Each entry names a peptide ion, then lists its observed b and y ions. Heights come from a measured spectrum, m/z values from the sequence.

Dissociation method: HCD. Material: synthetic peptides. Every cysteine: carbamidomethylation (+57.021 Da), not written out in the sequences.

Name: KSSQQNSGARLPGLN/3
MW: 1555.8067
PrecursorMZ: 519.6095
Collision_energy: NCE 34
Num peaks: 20
133.061 100 y1
216.134 4 b2
246.145 5 y2
303.166 2 y3
337.167 2 b6++
380.683 3 b7++
400.219 5 y4
431.225 3 b4
522.763 16 b10++
559.283 5 b5
579.305 8 b11++
627.831 1 y12++
656.342 52 b13++
669.404 2 y6
673.326 4 b6
712.884 29 b14++
740.441 3 y7
797.463 11 y8
884.495 4 y9
998.538 1 y10

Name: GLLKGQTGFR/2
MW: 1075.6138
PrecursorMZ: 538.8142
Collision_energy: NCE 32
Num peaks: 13
171.113 13 b2
175.119 6 y1
284.197 4 b3
379.209 4 y3
397.219 37 y7++
453.761 25 y8++
469.313 2 b5
480.257 7 y4
510.303 3 y9++
608.315 7 y5
665.337 100 y6
793.432 42 y7
906.516 14 y8

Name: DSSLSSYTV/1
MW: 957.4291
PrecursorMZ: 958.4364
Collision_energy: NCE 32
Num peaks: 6
203.066 21 b2
219.134 71 y2
290.098 100 b3
382.197 21 y3
403.182 69 b4
490.214 52 b5

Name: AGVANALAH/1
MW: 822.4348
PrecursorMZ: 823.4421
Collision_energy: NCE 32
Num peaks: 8
156.077 93 y1
227.114 100 y2
299.171 42 b4
340.198 62 y3
411.235 33 y4
484.251 63 b6
596.315 33 y6
597.336 34 b7

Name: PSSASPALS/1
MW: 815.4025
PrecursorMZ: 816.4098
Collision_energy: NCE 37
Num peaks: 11
185.092 100 b2
219.134 41 y2
272.124 74 b3
290.171 9 y3
343.161 54 b4
387.224 95 y4
430.193 72 b5
474.256 13 y5
527.246 18 b6
598.283 24 b7
711.367 7 b8

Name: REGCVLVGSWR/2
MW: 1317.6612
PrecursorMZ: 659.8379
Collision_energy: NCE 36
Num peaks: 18
175.119 100 y1
286.151 10 b2
358.181 7 b6++
361.198 10 y2
503.203 8 b4
505.252 21 y4
602.271 26 b5
604.320 17 y5
715.356 43 b6
717.404 28 y6
814.424 32 b7
816.473 14 y7
871.445 30 b8
958.477 41 b9
976.503 11 y8
1033.525 47 y9
1144.557 17 b10
1162.567 43 y10

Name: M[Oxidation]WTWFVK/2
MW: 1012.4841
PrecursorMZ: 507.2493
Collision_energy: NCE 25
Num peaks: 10
147.113 35 y1
246.181 19 y2
334.122 35 b2
393.250 15 y3
435.170 7 b3
579.329 33 y4
621.249 4 b4
680.377 100 y5
768.317 7 b5
866.456 28 y6